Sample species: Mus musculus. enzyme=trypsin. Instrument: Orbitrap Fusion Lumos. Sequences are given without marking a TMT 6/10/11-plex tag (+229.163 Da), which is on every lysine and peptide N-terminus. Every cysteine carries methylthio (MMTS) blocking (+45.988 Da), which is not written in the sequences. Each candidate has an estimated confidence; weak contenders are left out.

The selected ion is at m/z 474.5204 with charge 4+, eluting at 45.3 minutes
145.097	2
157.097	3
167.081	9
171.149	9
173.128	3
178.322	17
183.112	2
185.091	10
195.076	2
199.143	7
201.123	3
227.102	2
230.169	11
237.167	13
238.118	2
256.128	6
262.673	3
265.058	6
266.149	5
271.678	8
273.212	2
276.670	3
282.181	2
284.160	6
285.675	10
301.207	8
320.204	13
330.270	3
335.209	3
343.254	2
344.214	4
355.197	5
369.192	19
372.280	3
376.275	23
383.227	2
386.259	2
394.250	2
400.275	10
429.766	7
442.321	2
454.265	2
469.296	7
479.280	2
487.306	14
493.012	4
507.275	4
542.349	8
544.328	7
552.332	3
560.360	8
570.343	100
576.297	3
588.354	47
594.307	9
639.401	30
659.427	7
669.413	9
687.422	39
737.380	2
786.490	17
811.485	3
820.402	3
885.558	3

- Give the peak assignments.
  376.275 (y_1 +K) | 237.167 (y_2²⁺ +P) | 737.380 (y_4 +PS[Phospho]) | 369.192 (y_4²⁺) | 301.207 (b_1 +A) | 400.275 (b_2 +V) | 487.306 (b_3 +S) | 588.354 (b_4 +T) | 687.422 (b_5 +V) | 786.490 (b_6 +V) | 885.558 (b_7 +V) | 542.349 (y_3-H3PO4) | 271.678 (y_3-H3PO4²⁺) | 639.401 (y_4-H3PO4) | 320.204 (y_4-H3PO4²⁺) | 811.485 (y_6-H3PO4) | 469.296 (b_3-H2O) | 570.343 (b_4-H2O) | 669.413 (b_5-H2O) | 273.212 (a_1) | 372.280 (a_2) | 560.360 (a_4) | 659.427 (a_5) | 171.149 (int(VV-CO)) | 173.128 (int(TV-CO)) | 183.112 (int(TV-H2O)) | 199.143 (int(VV)) | 201.123 (int(TV)) | 265.058 (int(PS[Phospho])) | 230.169 (intact tag)

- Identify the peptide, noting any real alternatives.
  AVSTVVVTTAPS[Phospho]PK (99%)